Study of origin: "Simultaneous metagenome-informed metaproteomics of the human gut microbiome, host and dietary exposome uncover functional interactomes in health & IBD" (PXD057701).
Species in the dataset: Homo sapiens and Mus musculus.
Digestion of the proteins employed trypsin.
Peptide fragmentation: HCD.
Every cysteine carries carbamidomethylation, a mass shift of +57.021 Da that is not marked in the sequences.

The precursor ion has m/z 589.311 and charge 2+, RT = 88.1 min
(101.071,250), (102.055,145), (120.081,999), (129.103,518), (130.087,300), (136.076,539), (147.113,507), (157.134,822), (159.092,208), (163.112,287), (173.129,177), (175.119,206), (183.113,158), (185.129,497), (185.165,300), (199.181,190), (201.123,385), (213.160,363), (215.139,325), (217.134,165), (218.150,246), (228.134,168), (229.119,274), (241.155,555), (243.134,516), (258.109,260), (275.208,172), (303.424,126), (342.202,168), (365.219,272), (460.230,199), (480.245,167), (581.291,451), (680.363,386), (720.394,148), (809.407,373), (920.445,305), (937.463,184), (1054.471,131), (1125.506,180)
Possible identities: {"(+27.99)-LVQEVTDFAK": "probable"}
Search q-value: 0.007
Protein: Albumin (Alb, P07724)
Location: 66-75
Protein's organism: Mus musculus
Measured neutral mass: 1176.607 Da
Stretches of unproven order: L1-V2
Peak annotations:
(101.071,250) "immonium Q", (102.055,145) "immonium E", (120.081,999) "immonium F", (129.103,518) "y1-H2O", (130.087,300) "y1-NH3", (136.076,539) "n/a", (147.113,507) "y1", (157.134,822) "n/a", (159.092,208) "n/a", (163.112,287) "n/a", (173.129,177) "n/a", (175.119,206) "n/a", (183.113,158) "n/a", (185.129,497) "n/a", (185.165,300) "n/a", (199.181,190) "n/a", (201.123,385) "y2-NH3", (213.160,363) "a2", (215.139,325) "n/a", (217.134,165) "n/a", (218.150,246) "y2", (228.134,168) "internal VQ", (229.119,274) "internal EV", (241.155,555) "b2", (243.134,516) "n/a", (258.109,260) "internal QE", (275.208,172) "n/a", (303.424,126) "n/a", (342.202,168) "n/a", (365.219,272) "y3", (460.230,199) "y8-H2O++", (480.245,167) "y4", (581.291,451) "y5", (680.363,386) "y6", (720.394,148) "n/a", (809.407,373) "y7", (920.445,305) "y8-NH3", (937.463,184) "y8", (1054.471,131) "n/a", (1125.506,180) "n/a"